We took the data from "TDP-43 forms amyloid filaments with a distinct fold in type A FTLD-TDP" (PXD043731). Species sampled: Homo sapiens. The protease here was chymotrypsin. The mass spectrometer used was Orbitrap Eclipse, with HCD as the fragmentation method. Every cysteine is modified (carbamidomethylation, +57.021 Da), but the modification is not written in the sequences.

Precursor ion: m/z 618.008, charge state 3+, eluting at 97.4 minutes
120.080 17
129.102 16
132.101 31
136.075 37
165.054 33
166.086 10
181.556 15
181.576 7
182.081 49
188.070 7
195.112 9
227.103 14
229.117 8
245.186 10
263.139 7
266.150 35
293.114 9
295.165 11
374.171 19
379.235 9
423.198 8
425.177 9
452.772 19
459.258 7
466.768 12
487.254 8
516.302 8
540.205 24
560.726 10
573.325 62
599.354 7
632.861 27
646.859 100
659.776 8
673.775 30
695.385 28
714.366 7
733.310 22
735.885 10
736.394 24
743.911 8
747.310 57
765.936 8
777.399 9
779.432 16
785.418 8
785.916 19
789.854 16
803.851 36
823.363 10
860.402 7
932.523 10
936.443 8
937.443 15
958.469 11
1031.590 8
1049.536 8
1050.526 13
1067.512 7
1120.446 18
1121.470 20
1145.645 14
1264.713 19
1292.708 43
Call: ITDIRHPVVNFPPALY, secure
Modified residues: none
Elemental formula: C88H134N22O22
Explained intensity: 42%
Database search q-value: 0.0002
Taxon: Homo sapiens
Precursor neutral mass: 1851.002 Da
Residues the ladder does not order: I1-R5, H6-V8
Annotated peaks:
m/z 646.859: b11 2+
m/z 573.325: b10 2+
m/z 182.081: y1
m/z 1292.708: b11
m/z 136.075: Imm-Y
m/z 266.150: PPA internal
m/z 695.385: b12 2+
m/z 1264.713: a11
m/z 120.080: Imm-F
m/z 779.432: b14 2+
m/z 1145.645: b10
m/z 466.768: b8 2+
m/z 295.165: y2
m/z 932.523: b8
m/z 379.235: PPAL internal
m/z 1031.590: b9
m/z 516.302: b9 2+
m/z 743.911: b13 2+
m/z 599.354: b5